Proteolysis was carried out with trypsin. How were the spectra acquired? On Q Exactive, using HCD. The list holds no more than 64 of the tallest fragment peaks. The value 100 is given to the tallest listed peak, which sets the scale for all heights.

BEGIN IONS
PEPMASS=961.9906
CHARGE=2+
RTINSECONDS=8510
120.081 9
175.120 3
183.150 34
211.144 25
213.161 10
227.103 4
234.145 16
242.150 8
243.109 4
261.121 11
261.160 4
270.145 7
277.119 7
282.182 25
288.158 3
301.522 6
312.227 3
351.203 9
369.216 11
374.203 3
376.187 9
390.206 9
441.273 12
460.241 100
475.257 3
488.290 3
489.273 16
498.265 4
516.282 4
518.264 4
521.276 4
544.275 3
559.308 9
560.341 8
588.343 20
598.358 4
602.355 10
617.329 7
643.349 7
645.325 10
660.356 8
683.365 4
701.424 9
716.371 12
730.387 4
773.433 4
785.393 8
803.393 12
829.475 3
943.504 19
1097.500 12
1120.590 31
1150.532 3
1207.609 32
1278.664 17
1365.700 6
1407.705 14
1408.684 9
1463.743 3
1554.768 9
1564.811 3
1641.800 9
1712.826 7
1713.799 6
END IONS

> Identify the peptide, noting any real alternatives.
#1 PLASFEASPSYLTVPESK (99%)

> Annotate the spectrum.
234.145 = y(2); 460.241 = y(4); 559.308 = y(5); 660.356 = y(6); 1120.590 = y(10); 1278.664 = y(12); 1407.705 = y(13); 1554.768 = y(14); 1641.800 = y(15); 1712.826 = y(16); 211.144 = b(2); 282.182 = b(3); 369.216 = b(4); 516.282 = b(5); 645.325 = b(6); 803.393 = b(8); 1150.532 = b(11); 1463.743 = b(14); 351.203 = b(4)-H2O; 183.150 = a(2); 488.290 = a(5); 617.329 = a(6); 227.103 = internal PE; 277.119 = internal FE; 120.081 = imm(F)

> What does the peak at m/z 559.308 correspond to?
The annotation at m/z 559.308 is y(5), which stands for the last 5 residues (VPESK), charge 1+.

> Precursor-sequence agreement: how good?
The calculated m/z equals 961.9909; accordingly, the error equals -0.3 ppm.

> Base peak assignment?
m/z 460.241 is identified as y(4), representing the last 4 residues (PESK), charge 1+.

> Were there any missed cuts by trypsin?
No missed sites.